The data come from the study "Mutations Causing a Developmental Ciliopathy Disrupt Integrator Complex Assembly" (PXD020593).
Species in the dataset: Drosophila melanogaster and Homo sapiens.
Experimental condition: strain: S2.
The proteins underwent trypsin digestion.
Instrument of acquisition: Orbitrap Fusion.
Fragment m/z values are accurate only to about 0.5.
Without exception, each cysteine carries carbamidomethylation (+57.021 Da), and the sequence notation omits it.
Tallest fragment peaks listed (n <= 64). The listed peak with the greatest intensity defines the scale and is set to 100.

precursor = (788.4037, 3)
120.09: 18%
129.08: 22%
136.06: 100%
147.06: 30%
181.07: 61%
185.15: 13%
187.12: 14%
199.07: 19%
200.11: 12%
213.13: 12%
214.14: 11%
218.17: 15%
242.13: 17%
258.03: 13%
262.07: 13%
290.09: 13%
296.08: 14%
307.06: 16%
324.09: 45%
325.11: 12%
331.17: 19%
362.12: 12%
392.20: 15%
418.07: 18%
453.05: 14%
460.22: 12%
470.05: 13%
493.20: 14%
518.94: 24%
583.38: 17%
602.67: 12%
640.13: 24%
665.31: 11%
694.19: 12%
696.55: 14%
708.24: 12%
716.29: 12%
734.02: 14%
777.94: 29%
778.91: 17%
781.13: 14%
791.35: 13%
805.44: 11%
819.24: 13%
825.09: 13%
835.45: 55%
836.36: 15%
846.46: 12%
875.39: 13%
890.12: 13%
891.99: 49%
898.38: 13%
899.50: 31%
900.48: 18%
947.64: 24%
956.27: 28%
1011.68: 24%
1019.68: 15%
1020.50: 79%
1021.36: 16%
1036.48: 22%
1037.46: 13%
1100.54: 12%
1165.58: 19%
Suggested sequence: YCEQLDYLIEHGGVILELAK
Reliability: secure, 99%
Precursor error: +0.6 ppm | Explained intensity: 53% | Bond coverage: 14 of 19 | Residues whose order the peaks leave open: Y1-C2, G12-L16
Explained peaks:
mz,ion
136.06,imm(Y)
1020.50,y18^2+
835.45,y15^2+
891.99,y16^2+
324.09,b2
899.50,y9
147.06,y1
777.94,y14^2+
956.27,y17^2+
640.13,y12^2+
518.94,y10^2+ or y14^3+
1036.48,y10
129.08,y1-H2O
331.17,y3
1165.58,y11
900.48,y9 isotope
583.38,y11^2+
218.17,y2
453.05,b3
296.08,a2
696.55,y13^2+
1037.46,y10 isotope
694.19,b5
460.22,y4